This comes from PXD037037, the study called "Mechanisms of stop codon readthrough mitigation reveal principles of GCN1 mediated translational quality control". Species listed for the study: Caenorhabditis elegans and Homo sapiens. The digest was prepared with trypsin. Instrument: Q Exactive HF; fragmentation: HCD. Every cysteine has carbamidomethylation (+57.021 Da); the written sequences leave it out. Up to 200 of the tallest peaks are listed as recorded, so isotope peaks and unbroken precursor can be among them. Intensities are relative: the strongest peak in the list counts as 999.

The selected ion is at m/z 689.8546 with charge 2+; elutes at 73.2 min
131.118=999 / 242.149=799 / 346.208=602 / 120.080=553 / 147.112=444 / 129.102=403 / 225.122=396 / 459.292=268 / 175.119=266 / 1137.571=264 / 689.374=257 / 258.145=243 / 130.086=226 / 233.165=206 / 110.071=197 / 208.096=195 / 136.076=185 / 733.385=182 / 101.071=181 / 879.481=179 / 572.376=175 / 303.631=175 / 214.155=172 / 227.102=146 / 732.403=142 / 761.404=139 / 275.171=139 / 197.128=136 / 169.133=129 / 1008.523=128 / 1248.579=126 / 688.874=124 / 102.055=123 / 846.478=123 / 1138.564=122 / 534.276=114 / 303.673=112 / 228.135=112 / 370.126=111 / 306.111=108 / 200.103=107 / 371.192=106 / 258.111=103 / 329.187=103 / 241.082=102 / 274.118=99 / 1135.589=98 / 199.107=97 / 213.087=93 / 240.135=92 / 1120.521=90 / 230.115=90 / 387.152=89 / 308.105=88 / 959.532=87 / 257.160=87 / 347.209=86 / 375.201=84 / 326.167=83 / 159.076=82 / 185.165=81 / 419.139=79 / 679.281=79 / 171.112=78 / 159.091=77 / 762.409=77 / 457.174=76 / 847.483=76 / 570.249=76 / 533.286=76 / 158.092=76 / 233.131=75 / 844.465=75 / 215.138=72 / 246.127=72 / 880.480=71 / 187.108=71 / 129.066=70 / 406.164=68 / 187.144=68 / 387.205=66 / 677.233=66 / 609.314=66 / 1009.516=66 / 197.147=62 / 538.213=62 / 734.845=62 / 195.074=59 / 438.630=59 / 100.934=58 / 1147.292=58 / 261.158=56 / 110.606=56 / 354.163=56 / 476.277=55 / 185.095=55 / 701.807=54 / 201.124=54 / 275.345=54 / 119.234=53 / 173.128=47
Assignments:
y1 +K: 147.112
y2 +Q: 275.171
y3 +A: 346.208
y4 +I: 459.292
y5 +L: 572.376
y6 +C: 732.403
y7 +F: 879.481
y8 +E: 1008.523
y9 +E: 1137.571
b2 +LQ: 242.149
b3 +E: 371.192
y1-H2O: 129.102
y1-NH3: 130.086
y2-H2O: 257.160
y2-NH3: 258.145
y3-NH3: 329.187
y9-NH3: 1120.521
y10-NH3: 1248.579
b2-NH3: 225.122
b3-NH3: 354.163
a2: 214.155
QEE internal: 387.152
CLI internal: 387.205
EEF internal: 406.164
FCLI internal: 534.276
Imm-Q: 101.071
Imm-E: 102.055
Imm-F: 120.080
y3 isotope: 347.209
y7 isotope: 880.480
Matches:
* LQEEFCLIAQK, probability 99%
Elemental formula: C61H99N15O19S
Calculated mass: 1377.6962 Da
Error: -1.2 ppm
Backbone bonds with an ion: 9 of 10
Protein's organism: Homo sapiens
Residues the ladder does not order: L1-Q2